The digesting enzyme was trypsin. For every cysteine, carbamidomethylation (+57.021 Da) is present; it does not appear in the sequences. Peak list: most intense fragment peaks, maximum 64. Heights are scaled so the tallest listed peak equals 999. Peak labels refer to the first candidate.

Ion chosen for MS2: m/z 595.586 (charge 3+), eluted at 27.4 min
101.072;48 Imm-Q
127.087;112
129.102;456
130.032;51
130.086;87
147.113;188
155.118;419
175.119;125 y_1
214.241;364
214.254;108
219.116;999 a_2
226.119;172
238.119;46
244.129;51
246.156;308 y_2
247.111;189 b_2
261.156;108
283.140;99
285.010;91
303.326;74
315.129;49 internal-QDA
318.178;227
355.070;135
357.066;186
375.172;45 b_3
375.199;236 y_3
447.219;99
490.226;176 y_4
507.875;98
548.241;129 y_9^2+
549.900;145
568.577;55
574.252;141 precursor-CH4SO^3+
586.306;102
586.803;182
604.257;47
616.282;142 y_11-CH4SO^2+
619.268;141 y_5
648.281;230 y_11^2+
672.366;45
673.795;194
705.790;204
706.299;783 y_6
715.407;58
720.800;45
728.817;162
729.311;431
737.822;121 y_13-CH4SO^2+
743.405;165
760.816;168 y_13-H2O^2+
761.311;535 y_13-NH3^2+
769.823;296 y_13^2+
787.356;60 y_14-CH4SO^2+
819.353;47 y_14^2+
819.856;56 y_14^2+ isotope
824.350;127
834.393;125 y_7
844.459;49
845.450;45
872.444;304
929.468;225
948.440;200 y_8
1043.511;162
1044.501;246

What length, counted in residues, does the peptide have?
15 residues in total.

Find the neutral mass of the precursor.
1783.736 Da; that is (m/z − 1.00728) times 3.

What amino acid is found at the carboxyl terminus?
R, that is, arginine.

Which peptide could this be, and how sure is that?
M(+15.99)VQDAEM(+15.99)NKSEDEAR
Match probability: 99%

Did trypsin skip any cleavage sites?
The sequence shows 1: after K9.

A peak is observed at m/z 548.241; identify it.
The identity of the m/z 548.241 peak is y_9^2+: the last 9 residues (MNKSEDEAR), charge 2+.

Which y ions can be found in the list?
y1, y2, y3, y4, y5, y6, y7, y8, y9, y11, y13 and y14.

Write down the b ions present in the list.
b2 and b3.